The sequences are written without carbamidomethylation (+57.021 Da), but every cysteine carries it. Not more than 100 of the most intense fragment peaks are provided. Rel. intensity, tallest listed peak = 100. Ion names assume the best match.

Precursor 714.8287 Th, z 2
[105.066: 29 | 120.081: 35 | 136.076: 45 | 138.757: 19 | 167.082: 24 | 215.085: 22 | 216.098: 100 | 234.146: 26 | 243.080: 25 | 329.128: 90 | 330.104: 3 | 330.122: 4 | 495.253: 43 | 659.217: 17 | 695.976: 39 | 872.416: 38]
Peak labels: y2 = 234.146 | y5 = 495.253 | y8 = 872.416 | b2 = 243.080 | a2 = 215.085 | SQ internal = 216.098 | immonium F = 120.081 | immonium Y = 136.076
Candidate: [Gln->pyro-Glu]-QMSQVYDVGGFSK
Estimated confidence: 0.90
Modified residues: cyclisation to pyroglutamate on the N-terminus; Theoretical neutral mass: 1427.6391 Da; Explained intensity: 60%; Bonds covered: 4 of 12; Protein: Ig-like domain-containing protein (HMPREF9195_01375, A0AA87TGB8); Observed mass: 1427.643 Da; Order not fixed by the main ion series: Q1-M2, S3-V5, Y6-V8, G9-F11, S12-K13

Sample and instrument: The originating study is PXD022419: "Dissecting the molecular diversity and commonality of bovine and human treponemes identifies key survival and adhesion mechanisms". Sample details: material: cell pellet. The peptides result from digestion with trypsin. The instrument in this experiment was Q Exactive.